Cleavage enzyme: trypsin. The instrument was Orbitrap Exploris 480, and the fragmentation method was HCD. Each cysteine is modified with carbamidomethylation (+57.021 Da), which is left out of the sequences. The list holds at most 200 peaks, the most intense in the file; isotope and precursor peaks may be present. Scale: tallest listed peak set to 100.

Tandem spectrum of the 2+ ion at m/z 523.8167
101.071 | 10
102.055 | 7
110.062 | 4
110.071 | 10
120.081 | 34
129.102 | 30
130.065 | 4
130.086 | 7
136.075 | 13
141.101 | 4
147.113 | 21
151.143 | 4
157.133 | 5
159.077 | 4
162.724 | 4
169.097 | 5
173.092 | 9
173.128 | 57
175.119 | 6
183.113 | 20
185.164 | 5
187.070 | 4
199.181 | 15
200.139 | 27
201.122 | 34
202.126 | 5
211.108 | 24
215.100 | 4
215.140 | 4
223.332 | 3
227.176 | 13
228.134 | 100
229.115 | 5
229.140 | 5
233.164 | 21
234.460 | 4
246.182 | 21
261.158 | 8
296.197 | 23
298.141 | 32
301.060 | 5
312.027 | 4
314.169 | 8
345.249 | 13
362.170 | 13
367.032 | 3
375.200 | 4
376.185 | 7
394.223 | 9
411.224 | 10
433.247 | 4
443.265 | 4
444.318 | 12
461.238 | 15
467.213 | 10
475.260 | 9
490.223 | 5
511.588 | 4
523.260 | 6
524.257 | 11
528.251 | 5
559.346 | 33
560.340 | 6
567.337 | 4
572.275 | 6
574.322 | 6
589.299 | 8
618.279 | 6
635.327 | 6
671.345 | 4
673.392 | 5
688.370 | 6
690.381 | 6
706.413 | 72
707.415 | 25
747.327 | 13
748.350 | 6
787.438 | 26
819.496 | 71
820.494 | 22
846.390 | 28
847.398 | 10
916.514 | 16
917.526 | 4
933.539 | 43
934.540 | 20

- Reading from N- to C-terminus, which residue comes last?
  Lysine [K].

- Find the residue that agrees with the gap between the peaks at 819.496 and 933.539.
  Gap: 114.043 | Match: asparagine (N) | Residue mass: 114.043

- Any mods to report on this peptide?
  No, none to report.

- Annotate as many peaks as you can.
  147.113 is y1 | 246.182 is y2 | 345.249 is y3 | 444.318 is y4 | 559.346 is y5 | 706.413 is y6 | 819.496 is y7 | 933.539 is y8 | 228.134 is b2 | 129.102 is y1-H2O | 130.086 is y1-NH3 | 916.514 is y8-NH3 | 211.108 is b2-NH3 | 200.139 is a2 | 215.100 is DV internal | 233.164 is IF-CO internal | 261.158 is IF internal | 314.169 is DVV internal | 362.170 is FDV internal | 375.200 is NIF internal | 376.185 is IFD internal | 461.238 is FDVV internal | 120.081 is immonium F | 229.140 is b2 iso1 | 707.415 is y6 iso1 | 820.494 is y7 iso1 | 934.540 is y8 iso1

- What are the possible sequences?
  INIFDVVVK (confidence 99%)

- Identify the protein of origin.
  Transcription-repair-coupling factor (mfd, Q1MGP3, Rhizobium johnstonii), residues 389 to 397 (other genes whose proteins hold it: 1).

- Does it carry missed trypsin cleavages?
  No missed sites.

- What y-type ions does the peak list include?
  y1, y2, y3, y4, y5, y6, y7 and y8.